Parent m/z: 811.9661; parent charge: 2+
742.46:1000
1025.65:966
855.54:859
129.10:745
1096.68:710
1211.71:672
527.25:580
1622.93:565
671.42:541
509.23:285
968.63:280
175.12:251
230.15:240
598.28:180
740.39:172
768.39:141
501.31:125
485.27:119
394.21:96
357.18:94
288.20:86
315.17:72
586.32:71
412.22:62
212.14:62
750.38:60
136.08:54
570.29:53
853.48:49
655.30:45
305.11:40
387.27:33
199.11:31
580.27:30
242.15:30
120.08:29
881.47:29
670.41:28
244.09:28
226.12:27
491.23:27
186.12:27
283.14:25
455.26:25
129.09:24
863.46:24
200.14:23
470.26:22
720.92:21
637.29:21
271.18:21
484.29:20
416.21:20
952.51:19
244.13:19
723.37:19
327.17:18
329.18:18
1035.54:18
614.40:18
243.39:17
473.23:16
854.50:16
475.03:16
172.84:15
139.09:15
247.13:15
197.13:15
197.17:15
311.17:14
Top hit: [Gln->pyro-Glu]-QATKDAGIIAGLNVLR (confidence 50%); else [Gln->pyro-Glu]-QATKDAGLIAGLNVLR (confidence 50%)
I/L variants: identical fragment masses.
Matched peaks (first sequence): 742.46 y7, 1025.65 y10, 855.54 y8, 1096.68 y11, 1211.71 y12, 527.25 b5, 1622.93 precursor, 671.42 y6, 509.23 b5-H2O, 968.63 y9, 175.12 y1, 230.15 int. TK, 740.39 a8, 768.39 b8, 501.31 y4, 394.21 b4-H2O, 357.18 int. DAGI, 288.20 y2, 315.17 int. KDA, 412.22 b4, 212.14 int. TK-H2O, 750.38 b8-H2O, 853.48 a9, 655.30 b7, 387.27 y3, 580.27 b6-H2O, 242.15 int. AGI, 881.47 b9, 670.41 y13 2+, 244.09 int. DAG, 863.46 b9-H2O, 637.29 b7-H2O, 271.18 y2-NH3, 484.29 y4-NH3, 416.21 int. ATKD, 952.51 b10, 244.13 int. KD, 614.40 y5

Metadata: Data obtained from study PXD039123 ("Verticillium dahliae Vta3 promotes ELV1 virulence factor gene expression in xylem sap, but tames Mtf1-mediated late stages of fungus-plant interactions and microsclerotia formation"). organism=Verticillium dahliae JR2. Recorded for this sample: strain: JR2; material: mycelium; medium: potato dextrose medium; time: 5 days growth; extract: GFP-Trap pull-down eluate. Enzyme used for proteolysis: trypsin. Analysis was carried out on Q Exactive HF. Peaks come from MaxQuant's processed lists, in which most multiply charged fragments are given as 1+.